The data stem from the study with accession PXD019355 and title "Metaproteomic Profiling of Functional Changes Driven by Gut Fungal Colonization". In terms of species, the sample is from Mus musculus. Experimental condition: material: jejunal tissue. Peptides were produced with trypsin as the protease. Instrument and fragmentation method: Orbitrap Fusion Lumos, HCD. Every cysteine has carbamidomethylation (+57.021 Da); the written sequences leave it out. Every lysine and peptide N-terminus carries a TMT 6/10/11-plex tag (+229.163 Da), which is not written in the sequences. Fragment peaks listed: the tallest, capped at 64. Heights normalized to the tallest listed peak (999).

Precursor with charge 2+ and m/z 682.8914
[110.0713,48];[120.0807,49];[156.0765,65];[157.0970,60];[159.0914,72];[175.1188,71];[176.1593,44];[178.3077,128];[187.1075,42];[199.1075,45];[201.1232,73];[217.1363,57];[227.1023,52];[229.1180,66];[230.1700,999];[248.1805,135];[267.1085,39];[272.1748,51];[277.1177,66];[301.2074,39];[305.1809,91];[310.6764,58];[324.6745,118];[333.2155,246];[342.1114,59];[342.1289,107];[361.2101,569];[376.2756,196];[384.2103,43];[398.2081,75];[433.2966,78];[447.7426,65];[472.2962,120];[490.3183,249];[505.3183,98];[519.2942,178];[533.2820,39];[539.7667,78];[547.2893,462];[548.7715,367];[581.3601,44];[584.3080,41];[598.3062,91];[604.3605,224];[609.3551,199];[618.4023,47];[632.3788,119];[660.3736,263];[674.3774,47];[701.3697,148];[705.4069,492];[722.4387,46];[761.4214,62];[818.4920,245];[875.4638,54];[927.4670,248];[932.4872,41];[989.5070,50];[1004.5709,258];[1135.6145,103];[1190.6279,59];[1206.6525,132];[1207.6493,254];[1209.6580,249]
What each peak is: y1 376.2756, y2 433.2966, y3 490.3183, y4 604.3605, y5 705.4069, y6 818.4920, y7 1004.5709, b1 361.2101, b2 547.2893, b3 660.3736, b4 761.4214, b5 875.4638, b6 932.4872, b7 989.5070, a1 333.2155, a2 519.2942, a3 632.3788, p-NH3^2+ 674.3774, imm(W) 159.0914, whole tag 230.1700
Suggested sequence: MWITNGGK (confidence 0.99)
Modifications: only the fixed ones
Precursor error: -0.4 ppm
Organism: Mus musculus